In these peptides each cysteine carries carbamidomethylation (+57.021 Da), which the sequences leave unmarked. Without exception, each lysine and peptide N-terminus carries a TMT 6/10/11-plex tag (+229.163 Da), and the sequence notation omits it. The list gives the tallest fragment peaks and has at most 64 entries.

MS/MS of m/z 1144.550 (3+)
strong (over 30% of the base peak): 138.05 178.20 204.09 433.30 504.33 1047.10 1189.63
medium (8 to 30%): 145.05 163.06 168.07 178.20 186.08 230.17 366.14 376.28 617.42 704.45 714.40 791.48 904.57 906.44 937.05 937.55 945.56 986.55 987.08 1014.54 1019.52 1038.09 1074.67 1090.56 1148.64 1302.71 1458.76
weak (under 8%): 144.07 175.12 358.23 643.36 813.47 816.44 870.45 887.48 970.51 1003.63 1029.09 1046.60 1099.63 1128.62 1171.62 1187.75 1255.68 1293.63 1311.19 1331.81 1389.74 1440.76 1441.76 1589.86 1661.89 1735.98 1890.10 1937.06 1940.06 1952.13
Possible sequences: {"QSN[Glycan:HexNAc2Hex7]GSIAVISSLAGK isolated at M+1": 0.90}
Modified residues: an N-glycan of composition HexNAc2Hex7 on N3
Calculated monoisotopic mass: 3429.6273 Da
Cleavages seen: 12 of 14
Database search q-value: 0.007
Species: Mus musculus
Precursor neutral mass: 3430.628 Da (M+1 peak)
Ion assignments:
1047.10  Y1 2+
204.09  oxonium HexNAc
138.05  oxonium HexNAc fragment
433.30  y2
504.33  y3
168.07  oxonium HexNAc-2H2O
791.48  y6
945.56  Y0 2+
230.17  whole tag
904.57  y7
186.08  oxonium HexNAc-H2O
704.45  y5
376.28  y1
617.42  y4
1148.64  Y2 2+
366.14  oxonium HexHexNAc
1074.67  y9
986.55  b8
358.23  b1
1003.63  y8
887.48  b7
1099.63  b9
144.07  oxonium HexNAc fragment
870.45  b7-NH3
1890.10  Y0
1255.68  b11-H2O
1331.81  y12
816.44  b6
1187.75  y10

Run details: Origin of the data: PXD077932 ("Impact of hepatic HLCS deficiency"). The sample was prepared from Mus musculus. Recorded for this sample: run type: fraction series; material: liver; genotype: Hlcs floxed; time: 24 h fasted; tmt mix: eGFP-injected control and iCre-injected Hlcs liver knockout; fraction: 8. The digest was prepared with trypsin. Instrument: Orbitrap Fusion Lumos; fragmentation: HCD.